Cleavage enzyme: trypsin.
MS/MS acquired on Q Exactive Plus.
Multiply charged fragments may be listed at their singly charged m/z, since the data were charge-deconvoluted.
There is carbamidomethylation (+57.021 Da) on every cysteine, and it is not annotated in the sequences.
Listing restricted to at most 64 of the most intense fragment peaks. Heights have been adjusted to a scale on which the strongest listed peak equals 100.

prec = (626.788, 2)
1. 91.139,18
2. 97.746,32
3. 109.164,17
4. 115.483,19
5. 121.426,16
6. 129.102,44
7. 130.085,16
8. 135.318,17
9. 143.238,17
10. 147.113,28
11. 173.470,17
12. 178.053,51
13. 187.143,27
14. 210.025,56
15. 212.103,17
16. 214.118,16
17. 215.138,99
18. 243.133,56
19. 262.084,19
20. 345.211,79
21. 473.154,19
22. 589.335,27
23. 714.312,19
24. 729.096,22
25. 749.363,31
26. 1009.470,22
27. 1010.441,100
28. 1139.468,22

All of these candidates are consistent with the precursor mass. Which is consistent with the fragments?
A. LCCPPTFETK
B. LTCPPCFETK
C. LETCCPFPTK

Pick C, LETCCPFPTK.

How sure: 0.99
Marked peaks: 129.102 = y1-H2O, 130.085 = y1-NH3, 147.113 = y1, 215.138 = a2, 243.133 = b2, 262.084 = int TC, 345.211 = y3, 589.335 = y5, 749.363 = y6, 1010.441 = y8, 1139.468 = y9